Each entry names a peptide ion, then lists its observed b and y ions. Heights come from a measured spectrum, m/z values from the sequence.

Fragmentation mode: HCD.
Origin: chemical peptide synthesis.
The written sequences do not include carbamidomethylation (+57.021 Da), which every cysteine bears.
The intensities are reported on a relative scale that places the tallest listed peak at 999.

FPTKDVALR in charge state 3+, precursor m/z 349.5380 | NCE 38
175.119 729 y1
245.128 40 b2
288.203 300 y2
346.176 30 b3
351.219 40 y6(2+)
359.240 500 y3
401.743 20 y7(2+)
450.269 20 y8(2+)
458.309 919 y4
573.336 999 y5
701.430 360 y6
802.478 470 y7

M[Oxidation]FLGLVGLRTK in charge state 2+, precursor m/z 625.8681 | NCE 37
147.113 10 y1
248.160 30 y2
295.111 430 b2
337.221 10 y6(2+)
404.262 50 y3
408.195 330 b3
422.274 20 y8(2+)
465.217 70 b4
478.816 30 y9(2+)
517.346 40 y4
552.350 10 y10(2+)
574.367 440 y5
578.301 20 b5
673.436 430 y6
786.520 150 y7
843.541 999 y8
956.625 470 y9
1103.693 80 y10

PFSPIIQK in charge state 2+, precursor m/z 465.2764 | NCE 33
147.113 689 y1
245.128 739 b2
275.171 490 y2
299.700 80 y5(2+)
332.160 619 b3
343.216 20 y6(2+)
388.255 709 y3
429.213 80 b4
501.340 100 y4
542.297 390 b5
598.392 849 y5
655.381 100 b6
685.424 999 y6
832.493 569 y7

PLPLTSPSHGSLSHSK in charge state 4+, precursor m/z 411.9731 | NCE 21
211.144 250 b2
234.145 10 y2
308.197 20 b3
346.177 70 y10(3+)
375.188 30 y11(3+)
408.870 10 y12(3+)
421.281 60 b4
426.720 40 y8(2+)
458.236 20 y4
470.236 30 y9(2+)
478.916 999 y14(3+)
516.611 20 y15(3+)
518.762 350 y10(2+)
522.329 20 b5
562.278 170 y11(2+)
612.802 220 y12(2+)
669.344 60 y13(2+)
715.373 30 y7

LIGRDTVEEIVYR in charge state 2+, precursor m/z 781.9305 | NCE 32
175.119 999 y1
550.335 400 y4
555.325 200 b5
679.377 200 y5
808.420 200 y6
884.484 400 b8
1008.536 400 y8
1013.526 599 b9
1123.563 400 y9
1126.610 400 b10
1225.679 400 b11
1388.742 200 b12